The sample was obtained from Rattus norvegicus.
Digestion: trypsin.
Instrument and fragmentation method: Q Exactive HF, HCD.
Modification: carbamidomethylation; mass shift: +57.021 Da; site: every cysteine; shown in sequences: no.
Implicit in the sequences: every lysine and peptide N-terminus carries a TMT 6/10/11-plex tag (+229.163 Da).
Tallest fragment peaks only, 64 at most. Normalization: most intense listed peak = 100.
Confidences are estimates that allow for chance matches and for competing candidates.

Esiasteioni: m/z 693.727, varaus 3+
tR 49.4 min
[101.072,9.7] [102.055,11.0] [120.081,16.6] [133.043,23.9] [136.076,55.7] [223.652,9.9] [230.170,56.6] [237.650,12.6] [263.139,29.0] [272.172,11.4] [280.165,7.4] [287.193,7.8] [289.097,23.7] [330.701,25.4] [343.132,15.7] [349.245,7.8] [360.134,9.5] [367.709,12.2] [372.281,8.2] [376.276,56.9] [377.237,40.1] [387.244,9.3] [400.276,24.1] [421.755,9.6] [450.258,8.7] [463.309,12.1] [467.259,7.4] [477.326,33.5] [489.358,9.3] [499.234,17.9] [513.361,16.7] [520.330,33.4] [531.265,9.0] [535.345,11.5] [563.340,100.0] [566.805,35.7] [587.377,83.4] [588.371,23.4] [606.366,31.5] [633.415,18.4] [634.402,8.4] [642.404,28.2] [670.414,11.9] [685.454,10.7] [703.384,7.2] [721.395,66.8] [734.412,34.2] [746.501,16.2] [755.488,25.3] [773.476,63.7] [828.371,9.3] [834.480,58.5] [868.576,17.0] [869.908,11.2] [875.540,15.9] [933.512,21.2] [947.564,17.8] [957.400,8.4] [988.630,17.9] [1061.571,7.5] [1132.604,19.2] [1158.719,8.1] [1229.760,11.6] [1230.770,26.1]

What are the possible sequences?
YGIPLCQAILDETK [high, 99%]

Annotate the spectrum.
y1: 376.276
y2: 477.326
y3: 606.366
y4: 721.395
y5: 834.480
y6: 947.564
b2: 450.258
b3: 563.340
b5: 773.476
b6: 933.512
b7: 1061.571
b8: 1132.604
y4-H2O: 703.384
a3: 535.345
int(CQA): 360.134
int(PLCQ): 499.234
Imm-Q: 101.072
Imm-E: 102.055
Imm-C(cam): 133.043
Imm-Y: 136.076
whole tag: 230.170
Probably mixed in: GIIELLGSK (2+), giving b2 400.276, y2 463.309, b3 513.361, y3 520.330, y4 633.415, b4 642.404, y5 746.501, b5 755.488, b6 868.576, y6 875.540, y7 988.630